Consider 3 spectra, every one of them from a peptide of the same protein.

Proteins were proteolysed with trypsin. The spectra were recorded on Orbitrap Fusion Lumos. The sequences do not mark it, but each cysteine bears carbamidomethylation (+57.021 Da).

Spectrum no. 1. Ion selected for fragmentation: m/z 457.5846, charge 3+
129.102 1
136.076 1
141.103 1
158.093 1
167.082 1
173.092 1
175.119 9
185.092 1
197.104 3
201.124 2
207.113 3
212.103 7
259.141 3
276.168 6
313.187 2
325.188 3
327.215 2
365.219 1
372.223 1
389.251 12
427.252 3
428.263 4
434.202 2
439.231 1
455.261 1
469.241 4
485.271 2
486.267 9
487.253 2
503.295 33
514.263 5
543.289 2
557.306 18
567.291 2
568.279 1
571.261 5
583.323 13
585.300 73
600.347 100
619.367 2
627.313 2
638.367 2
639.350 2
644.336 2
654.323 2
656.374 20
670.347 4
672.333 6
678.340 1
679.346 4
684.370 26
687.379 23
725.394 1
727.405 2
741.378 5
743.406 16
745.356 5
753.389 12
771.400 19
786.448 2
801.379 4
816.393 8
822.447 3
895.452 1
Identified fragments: y1 (175.119), y2 (276.168), y3 (389.251), y4 (503.295), y5 (600.347), y6 (687.379), y7 (786.448), b3 (327.215), b5 (585.300), b6 (684.370), b7 (771.400), y1-NH3 (158.093), y2-NH3 (259.141), y3-NH3 (372.223), y4-NH3 (486.267), y5-NH3 (583.323), y6-NH3 (670.347), b2-NH3 (197.104), b4-NH3 (439.231), b5-H2O (567.291), b5-NH3 (568.279), b7-H2O (753.389), a5 (557.306), a6 (656.374), a7 (743.406), int. SP-H2O (167.082), int. SP (185.092), int. PN (212.103), int. PNL (325.188)
Ranked matches:
1. GRLEEVSPNLTR - confident

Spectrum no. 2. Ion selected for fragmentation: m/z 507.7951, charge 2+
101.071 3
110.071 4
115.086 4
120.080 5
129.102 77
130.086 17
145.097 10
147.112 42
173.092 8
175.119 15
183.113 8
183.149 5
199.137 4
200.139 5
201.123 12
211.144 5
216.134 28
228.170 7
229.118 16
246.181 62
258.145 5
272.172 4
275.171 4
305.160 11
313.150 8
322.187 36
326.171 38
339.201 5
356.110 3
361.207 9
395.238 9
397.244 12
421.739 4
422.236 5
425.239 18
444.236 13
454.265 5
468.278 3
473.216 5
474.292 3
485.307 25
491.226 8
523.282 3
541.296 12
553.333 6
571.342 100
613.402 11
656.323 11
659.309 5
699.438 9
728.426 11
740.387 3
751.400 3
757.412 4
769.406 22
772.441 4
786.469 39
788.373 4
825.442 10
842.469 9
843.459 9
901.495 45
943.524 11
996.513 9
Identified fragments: y1 (147.112), y2 (246.181), y3 (361.207), y4 (474.292), y5 (571.342), y6 (699.438), y7 (786.469), y8 (901.495), b2 (229.118), b5 (541.296), b7 (769.406), y1-H2O (129.102), y1-NH3 (130.086), y2-H2O (228.170), y5-H2O (553.333), b5-H2O (523.282), b7-H2O (751.400), a2 (201.123), int. PL-CO (183.149), int. PL (211.144), int. SK (216.134), int. PLD (326.171), int. PLDV (425.239), int. KPLD (454.265)
Ranked matches:
1. LDSKPLDVK - confident
Likely interfering peptide: ATNDKPLQK (2+), giving b2 (173.092), y2 (275.171), y4 (485.307), y5 (613.402), y6 (728.426), b7 (740.387), y7 (842.469), y8 (943.524)

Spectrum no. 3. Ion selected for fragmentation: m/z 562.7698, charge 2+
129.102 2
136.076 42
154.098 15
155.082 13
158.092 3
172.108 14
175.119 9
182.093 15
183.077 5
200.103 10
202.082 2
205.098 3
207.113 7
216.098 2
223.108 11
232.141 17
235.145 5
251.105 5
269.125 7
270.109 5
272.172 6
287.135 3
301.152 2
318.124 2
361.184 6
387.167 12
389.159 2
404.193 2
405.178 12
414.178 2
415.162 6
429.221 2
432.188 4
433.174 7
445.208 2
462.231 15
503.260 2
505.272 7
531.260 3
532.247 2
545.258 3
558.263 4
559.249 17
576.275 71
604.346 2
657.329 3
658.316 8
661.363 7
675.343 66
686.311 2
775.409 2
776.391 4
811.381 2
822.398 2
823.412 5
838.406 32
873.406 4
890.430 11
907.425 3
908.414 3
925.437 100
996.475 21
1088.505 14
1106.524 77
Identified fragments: y1 (175.119), y2 (232.141), y3 (361.184), y4 (462.231), y5 (576.275), y6 (675.343), y7 (838.406), y8 (925.437), y9 (996.475), b2 (200.103), b3 (287.135), y1-NH3 (158.092), y4-NH3 (445.208), y5-H2O (558.263), y5-NH3 (559.249), y6-H2O (657.329), y6-NH3 (658.316), y8-H2O (907.425), y8-NH3 (908.414), b2-H2O (182.093), b2-NH3 (183.077), b3-H2O (269.125), b3-NH3 (270.109), b4-H2O (432.188), b4-NH3 (433.174), b5-H2O (531.260), a2 (172.108), int. NT (216.098), int. SY-CO (223.108), int. SY (251.105), immonium Y (136.076)
Ranked matches:
1. QASYVNTEGR - confident
Likely interfering peptide: AYDNGVTQTR (2+), giving y4 (505.272), y5 (604.346), y6 (661.363), y7 (775.409), y8 (890.430)

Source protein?
Molybdopterin oxidoreductase domain-containing protein (g.22928, A0A1B6G8P4, Cuerna arida).

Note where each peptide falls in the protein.
QASYVNTEGR (209-218), GRLEEVSPNLTR (260-271), LDSKPLDVK (295-303).

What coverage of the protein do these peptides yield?
Residues covered: 31; residues in the protein: 344; coverage: 9%.